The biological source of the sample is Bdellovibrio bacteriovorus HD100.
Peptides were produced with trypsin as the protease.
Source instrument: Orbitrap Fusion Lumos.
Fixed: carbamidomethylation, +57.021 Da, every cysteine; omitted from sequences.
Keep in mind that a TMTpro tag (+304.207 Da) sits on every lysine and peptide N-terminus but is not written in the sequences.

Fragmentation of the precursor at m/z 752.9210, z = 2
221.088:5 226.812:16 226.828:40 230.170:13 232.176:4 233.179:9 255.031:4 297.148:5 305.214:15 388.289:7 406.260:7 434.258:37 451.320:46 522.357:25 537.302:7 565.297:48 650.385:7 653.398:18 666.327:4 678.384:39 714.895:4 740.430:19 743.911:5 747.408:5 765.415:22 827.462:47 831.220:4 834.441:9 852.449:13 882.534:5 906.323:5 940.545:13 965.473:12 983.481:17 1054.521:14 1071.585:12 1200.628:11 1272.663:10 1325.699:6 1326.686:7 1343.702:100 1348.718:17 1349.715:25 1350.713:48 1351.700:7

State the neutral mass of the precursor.
The value is 1503.827 Da, the product of (m/z − 1.00728) and 2.

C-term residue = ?
Lysine, symbol K.

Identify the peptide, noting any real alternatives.
EMISSMAK - 0.99

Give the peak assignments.
451.320  y1+
522.357  y2+
653.398  y3+
740.430  y4+
827.462  y5+
940.545  y6+
1071.585  y7+
434.258  b1+
565.297  b2+
678.384  b3+
765.415  b4+
852.449  b5+
983.481  b6+
1054.521  b7+
747.408  b4-H2O+
834.441  b5-H2O+
965.473  b6-H2O+
406.260  a1+
537.302  a2+
650.385  a3+
743.911  precursor-H2O++
305.214  tag ion

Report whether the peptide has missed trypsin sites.
Missed cleavages: none.